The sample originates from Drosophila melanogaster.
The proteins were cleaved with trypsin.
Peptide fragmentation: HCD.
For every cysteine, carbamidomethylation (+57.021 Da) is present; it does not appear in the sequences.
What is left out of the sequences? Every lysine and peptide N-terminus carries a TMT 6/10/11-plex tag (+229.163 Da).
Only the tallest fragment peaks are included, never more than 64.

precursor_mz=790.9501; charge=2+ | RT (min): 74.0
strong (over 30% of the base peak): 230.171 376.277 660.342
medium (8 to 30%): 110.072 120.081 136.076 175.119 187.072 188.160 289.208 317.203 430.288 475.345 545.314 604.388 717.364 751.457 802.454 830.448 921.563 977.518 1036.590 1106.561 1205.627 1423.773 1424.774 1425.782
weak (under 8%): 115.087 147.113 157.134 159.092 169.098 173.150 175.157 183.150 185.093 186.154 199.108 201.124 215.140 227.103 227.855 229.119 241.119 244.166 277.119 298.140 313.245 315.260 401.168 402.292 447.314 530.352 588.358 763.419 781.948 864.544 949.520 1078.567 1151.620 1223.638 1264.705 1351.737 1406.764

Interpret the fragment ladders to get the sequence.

The 2+ precursor ion, m/z 790.9501, has neutral mass 1579.886 Da.

Beginning at water plus a proton (19.018), read the y ions from the C-terminus:
y1 376.277: +357.259 = K(+229.16)
y2 475.345: +99.068 = V
y3 604.388: +129.043 = E
y4 751.457: +147.069 = F
y5 864.544: +113.087 = L/I
y6 921.563: +57.019 = G
y7 1036.590: +115.027 = D
y8 1151.620: +115.030 = D
y9 1264.705: +113.085 = L/I
Last y ion to MH+: 316.19 = S with the terminal +229.16

b ladder, starting at 1.007 for a proton, read from the N-terminus:
b1 317.203: +316.196 = S with the terminal +229.16
b2 430.288: +113.085 = L/I
b3 545.314: +115.026 = D
b4 660.342: +115.028 = D
b5 717.364: +57.022 = G
b6 830.448: +113.084 = L/I
b7 977.518: +147.070 = F
b8 1106.561: +129.043 = E
b9 1205.627: +99.066 = V
The last b ion falls 357.26 short of MH+ minus water, which corresponds to K(+229.16)

The spectrum matches SIDDGIFEVK, whose calculated mass is 1579.886 Da. The ladders do not distinguish L from I.

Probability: 99%
Annotated peaks: 230.171 [intact tag]; 660.342 [b4]; 376.277 [y1]; 717.364 [b5]; 317.203 [b1]; 921.563 [y6]; 1106.561 [b8]; 545.314 [b3]; 751.457 [y4]; 475.345 [y2]; 830.448 [b6]; 120.081 [immonium F]; 802.454 [a6]; 977.518 [b7]; 604.388 [y3]; 430.288 [b2]; 1036.590 [y7]; 289.208 [a1]; 1205.627 [b9]; 402.292 [a2]; 1151.620 [y8]; 201.124 [int(ID-CO)]; 781.948 [parent-H2O++]; 1078.567 [a8]; 1264.705 [y9]; 949.520 [a7]; 277.119 [int(FE)]; 401.168 [int(IDDG)]; 229.119 [int(ID)]; 864.544 [y5]